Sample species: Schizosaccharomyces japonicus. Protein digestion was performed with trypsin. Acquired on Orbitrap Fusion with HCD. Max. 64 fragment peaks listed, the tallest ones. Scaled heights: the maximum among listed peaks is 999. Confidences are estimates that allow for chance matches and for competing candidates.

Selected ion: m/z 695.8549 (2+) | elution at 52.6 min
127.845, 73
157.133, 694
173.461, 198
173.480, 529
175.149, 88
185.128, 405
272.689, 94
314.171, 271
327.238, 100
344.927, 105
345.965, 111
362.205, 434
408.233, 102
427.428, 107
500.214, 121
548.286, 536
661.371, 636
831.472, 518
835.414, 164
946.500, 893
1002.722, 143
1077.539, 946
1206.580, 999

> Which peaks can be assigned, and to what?
  157.13 a(2)
  185.13 b(2)
  314.17 b(3)
  362.21 y(4)
  548.29 y(5)
  661.37 y(6)
  831.47 y(8)
  946.50 y(9)
  1077.54 y(10)
  1206.58 y(11)

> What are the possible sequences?
1. AIEMDGLLWGSAK (0.99)

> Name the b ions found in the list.
b2 and b3.

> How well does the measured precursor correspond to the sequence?
We calculate m/z 695.8554, so the error is -0.7 ppm.

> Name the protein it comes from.
Translation elongation factor EF-1 beta subunit (tef5, B6K2M6), residues 155 to 167.